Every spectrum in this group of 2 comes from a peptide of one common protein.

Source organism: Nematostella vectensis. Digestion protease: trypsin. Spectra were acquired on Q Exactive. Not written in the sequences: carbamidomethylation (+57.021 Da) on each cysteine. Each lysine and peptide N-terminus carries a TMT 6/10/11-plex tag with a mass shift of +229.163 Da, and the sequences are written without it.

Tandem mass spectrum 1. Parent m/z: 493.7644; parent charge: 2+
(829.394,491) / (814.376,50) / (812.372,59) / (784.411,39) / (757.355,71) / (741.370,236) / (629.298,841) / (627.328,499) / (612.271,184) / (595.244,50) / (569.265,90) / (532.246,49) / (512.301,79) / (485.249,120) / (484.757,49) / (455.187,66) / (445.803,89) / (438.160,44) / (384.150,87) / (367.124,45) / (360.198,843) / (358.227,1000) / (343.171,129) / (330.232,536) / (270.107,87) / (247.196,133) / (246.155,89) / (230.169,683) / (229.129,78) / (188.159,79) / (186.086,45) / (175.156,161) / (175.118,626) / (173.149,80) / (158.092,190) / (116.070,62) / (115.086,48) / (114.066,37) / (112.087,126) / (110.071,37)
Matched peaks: 358.227: b1; 360.198: y3; 629.298: y6; 230.169: tag ion; 175.118: y1; 330.232: a1; 627.328: b4; 741.370: b5; 158.092: y1-NH3; 612.271: y6-NH3; 343.171: y3-NH3; 112.087: immonium R-NH3; 485.249: precursor-NH3++; 246.155: y2; 384.150: int PGDN; 270.107: int PGD; 512.301: b3; 229.129: y2-NH3; 455.187: int PGDNA; 484.757: precursor-H2O++; 532.246: y5; 186.086: int NA
Plausible peptides: {"QPGDNAR": "99%"}

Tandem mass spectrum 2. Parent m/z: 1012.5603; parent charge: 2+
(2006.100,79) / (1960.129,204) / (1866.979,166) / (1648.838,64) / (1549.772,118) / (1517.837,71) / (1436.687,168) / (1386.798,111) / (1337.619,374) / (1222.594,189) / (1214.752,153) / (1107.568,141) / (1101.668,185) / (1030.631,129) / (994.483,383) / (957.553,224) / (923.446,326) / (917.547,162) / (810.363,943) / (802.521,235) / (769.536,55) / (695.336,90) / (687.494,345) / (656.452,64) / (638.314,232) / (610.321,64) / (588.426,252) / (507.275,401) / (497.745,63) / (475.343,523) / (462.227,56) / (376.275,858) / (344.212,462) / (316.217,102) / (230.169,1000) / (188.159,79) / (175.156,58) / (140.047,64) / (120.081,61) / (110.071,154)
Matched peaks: 230.169: tag ion; 810.363: b5; 376.275: y1; 475.343: y2; 344.212: b1; 507.275: b2; 994.483: b7; 1337.619: b10; 687.494: y4; 923.446: b6; 588.426: y3; 802.521: y5; 638.314: b3; 1222.594: b9; 1101.668: y8; 1436.687: b11; 917.547: y6; 1214.752: y9; 1107.568: b8; 1030.631: y7; 1549.772: b12; 1386.798: y11; 316.217: a1; 695.336: b4; 1517.837: y12; 1648.838: b13; 610.321: a3
Plausible peptides: {"NYMGDIAIDDVIVK": "99%"}

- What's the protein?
  MAM and LDL-receptor class A domain-containing protein (NEMVEDRAFT_v1g239043, A7RL31).